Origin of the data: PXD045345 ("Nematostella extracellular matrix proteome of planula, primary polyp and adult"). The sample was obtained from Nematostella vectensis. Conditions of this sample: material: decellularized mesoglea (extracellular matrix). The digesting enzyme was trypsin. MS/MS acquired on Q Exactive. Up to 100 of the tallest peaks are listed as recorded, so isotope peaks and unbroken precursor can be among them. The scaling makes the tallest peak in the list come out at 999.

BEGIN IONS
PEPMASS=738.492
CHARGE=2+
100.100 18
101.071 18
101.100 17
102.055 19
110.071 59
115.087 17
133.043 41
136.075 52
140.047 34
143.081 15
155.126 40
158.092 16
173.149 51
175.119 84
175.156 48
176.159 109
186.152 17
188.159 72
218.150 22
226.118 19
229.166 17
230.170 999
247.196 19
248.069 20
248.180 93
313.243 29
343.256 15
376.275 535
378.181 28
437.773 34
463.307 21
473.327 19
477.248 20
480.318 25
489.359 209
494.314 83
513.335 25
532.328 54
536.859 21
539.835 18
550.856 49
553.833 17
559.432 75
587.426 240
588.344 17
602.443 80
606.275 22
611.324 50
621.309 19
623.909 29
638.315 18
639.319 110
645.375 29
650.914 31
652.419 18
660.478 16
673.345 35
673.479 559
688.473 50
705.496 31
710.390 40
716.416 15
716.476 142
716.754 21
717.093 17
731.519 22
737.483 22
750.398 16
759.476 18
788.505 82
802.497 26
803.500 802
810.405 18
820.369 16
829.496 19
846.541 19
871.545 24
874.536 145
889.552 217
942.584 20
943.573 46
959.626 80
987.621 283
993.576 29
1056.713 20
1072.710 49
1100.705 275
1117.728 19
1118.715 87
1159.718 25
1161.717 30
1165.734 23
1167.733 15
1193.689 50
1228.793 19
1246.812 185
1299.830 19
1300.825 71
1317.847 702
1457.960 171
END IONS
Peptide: (tmt)-K(tmt)TDALLK(tmt)
How sure: very strong
Modified residues: a TMT 6/10/11-plex tag on the N-terminus, a TMT 6/10/11-plex tag on K1 and a TMT 6/10/11-plex tag on K7
Molecular formula: C59[13C]12H125N12[15N]3O17
Intensity explained: 58%
Bonds covered: 6 of 6
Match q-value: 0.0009
Observed mass: 1474.969 Da
Explained peaks: [(376.28, "y_1+"), (489.36, "y_2+"), (602.44, "y_3+"), (673.48, "y_4+"), (788.51, "y_5+"), (889.55, "y_6+"), (587.43, "b_1+"), (688.47, "b_2+"), (803.50, "b_3+"), (874.54, "b_4+"), (437.77, "b_4++"), (987.62, "b_5+"), (494.31, "b_5++"), (1100.71, "b_6+"), (550.86, "b_6++"), (871.55, "y_6-H2O+"), (559.43, "a_1+"), (660.48, "a_2+"), (846.54, "a_4+"), (959.63, "a_5+"), (1072.71, "a_6+"), (230.17, "intact tag")]